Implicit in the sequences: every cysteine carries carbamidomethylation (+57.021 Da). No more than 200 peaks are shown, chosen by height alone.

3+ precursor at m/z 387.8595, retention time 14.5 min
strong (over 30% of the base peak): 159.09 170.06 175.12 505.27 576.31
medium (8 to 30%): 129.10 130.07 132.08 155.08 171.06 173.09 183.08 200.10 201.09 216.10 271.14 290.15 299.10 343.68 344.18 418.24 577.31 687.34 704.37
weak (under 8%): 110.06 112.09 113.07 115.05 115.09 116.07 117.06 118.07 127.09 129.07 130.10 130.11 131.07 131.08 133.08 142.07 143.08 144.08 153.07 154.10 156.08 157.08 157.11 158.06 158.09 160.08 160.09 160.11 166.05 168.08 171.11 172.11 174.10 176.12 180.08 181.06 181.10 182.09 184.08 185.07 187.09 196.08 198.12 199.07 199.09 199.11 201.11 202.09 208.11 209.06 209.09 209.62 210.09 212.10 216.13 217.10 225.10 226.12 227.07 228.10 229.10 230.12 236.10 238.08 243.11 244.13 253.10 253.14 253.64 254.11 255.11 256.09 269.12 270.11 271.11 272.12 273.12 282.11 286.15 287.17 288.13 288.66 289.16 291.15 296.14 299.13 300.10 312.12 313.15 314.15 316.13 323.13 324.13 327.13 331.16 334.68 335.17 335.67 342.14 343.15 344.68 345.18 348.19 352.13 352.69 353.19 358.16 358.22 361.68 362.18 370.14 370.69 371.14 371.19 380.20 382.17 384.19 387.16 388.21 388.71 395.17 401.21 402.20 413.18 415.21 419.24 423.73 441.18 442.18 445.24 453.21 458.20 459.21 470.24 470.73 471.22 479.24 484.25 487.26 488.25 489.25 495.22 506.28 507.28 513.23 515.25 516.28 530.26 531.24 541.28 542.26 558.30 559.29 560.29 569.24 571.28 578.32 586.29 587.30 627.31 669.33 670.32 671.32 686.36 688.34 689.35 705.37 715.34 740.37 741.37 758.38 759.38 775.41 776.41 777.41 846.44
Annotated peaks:
112.09,imm(R-NH3)
115.09,int. AA-CO
143.08,int. AA
157.11,y1-H2O
158.09,y1-NH3
159.09,imm(W)
160.09,imm(W) iso1
172.11,int. AQ-CO
173.09,int. EA-CO
174.10,int. EA-CO iso1
175.12,y1
176.12,y1 iso1
183.08,int. EA-H2O
184.08,int. EA-H2O iso1
198.12,int. SK-H2O
200.10,int. AQ
201.09,int. EA
201.11,y3-NH3++
202.09,int. EA iso1
209.62,y3++
216.13,int. SK
244.13,y4-H2O++
253.14,y4++
253.64,y4++ iso1
271.14,int. AAQ
273.12,y2-NH3
287.17,int. ASK
288.13,a2
288.66,y5++
289.16,y5++ iso1
290.15,y2
291.15,y2 iso1
313.15,int. SKD-H2O
316.13,b2
331.16,int. SKD
343.68,y6-H2O++
344.18,y6-NH3++
344.68,y6-NH3++ iso1
345.18,y6-NH3++ iso2
352.69,y6++
353.19,y6++ iso1
401.21,y3-NH3
402.20,int. ASKD
415.21,y8-NH3++
418.24,y3
419.24,y3 iso1
423.73,y8++
458.20,b4
459.21,b4 iso1
479.24,y9-H2O++
487.26,y4-H2O
488.25,y9++
505.27,y4
506.28,y4 iso1
507.28,y4 iso2
558.30,y5-H2O
559.29,y5-NH3
560.29,y5-NH3 iso1
569.24,b5-NH3
576.31,y5
577.31,y5 iso1
578.32,y5 iso2
686.36,y6-H2O
687.34,y6-NH3
688.34,y6-NH3 iso1
689.35,y6-NH3 iso2
704.37,y6
705.37,y6 iso1
758.38,y7-NH3
759.38,y7-NH3 iso1
775.41,y7
776.41,y7 iso1
777.41,y7 iso2
846.44,y8
Best match: WEAAQASKDR
Match probability: 99%
Next best: none
Mods: none
Calculated mass: 1160.5574 Da
Precursor error: -0.7 ppm
Backbone bonds with an ion: 9 of 9
Order taken from the database: none

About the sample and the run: Recorded for this sample: run type: standard. Peptides were fragmented with HCD. The sample consists of synthetic peptides.